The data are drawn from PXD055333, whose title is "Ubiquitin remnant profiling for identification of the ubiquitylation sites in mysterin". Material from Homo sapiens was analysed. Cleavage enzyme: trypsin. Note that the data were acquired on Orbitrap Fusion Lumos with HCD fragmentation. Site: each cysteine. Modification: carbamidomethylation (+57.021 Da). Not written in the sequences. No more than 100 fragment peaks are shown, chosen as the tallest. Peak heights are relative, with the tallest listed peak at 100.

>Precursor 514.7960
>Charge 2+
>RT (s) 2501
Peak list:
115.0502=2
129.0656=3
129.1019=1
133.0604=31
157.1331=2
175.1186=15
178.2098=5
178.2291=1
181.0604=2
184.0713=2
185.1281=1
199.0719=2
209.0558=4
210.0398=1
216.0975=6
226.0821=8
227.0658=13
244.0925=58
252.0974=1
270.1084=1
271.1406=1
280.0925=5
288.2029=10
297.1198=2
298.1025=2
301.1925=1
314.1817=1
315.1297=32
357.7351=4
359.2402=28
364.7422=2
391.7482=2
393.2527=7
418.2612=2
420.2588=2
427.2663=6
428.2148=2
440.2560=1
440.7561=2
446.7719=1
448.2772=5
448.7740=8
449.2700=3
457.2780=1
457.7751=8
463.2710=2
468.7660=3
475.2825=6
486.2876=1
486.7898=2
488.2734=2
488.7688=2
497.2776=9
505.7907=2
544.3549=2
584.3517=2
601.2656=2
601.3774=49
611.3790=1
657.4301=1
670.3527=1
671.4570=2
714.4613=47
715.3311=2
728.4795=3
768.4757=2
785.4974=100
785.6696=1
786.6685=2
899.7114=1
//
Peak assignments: internal AL-28 157.13, y1 175.12, internal AL 185.13, a2 216.10, b2-18 226.08, b2-17 227.07, b2 244.09, y2 288.20, b3-18 297.12, b3-17 298.10, y4^2+ 301.19, internal K(gg)A 314.18, b3 315.13, y5^2+ 357.74, y3 359.24, y6^2+ 393.25, internal ALK(gg) 427.27, b4 428.21, y7-17^2+ 448.77, y7^2+ 457.28, prec-18^2+ 505.79, y4-17 584.35, y4 601.38, b5 670.35, y5 714.46, y6-17 768.48, y6 785.50
Peptide call: DQALK(gg)ALR, 0.99
Modifications: a diglycine remnant of ubiquitin on K5 | Chemical formula: C43H77N15O14 | Monoisotopic mass: 1027.5774 Da | Precursor error: +0.0 ppm | Explained intensity: 75% | Cleavages seen: 7 of 7 | From protein: Ubiquitin carboxyl-terminal hydrolase 5 (USP5, P45974) | Neutral mass: 1027.577 Da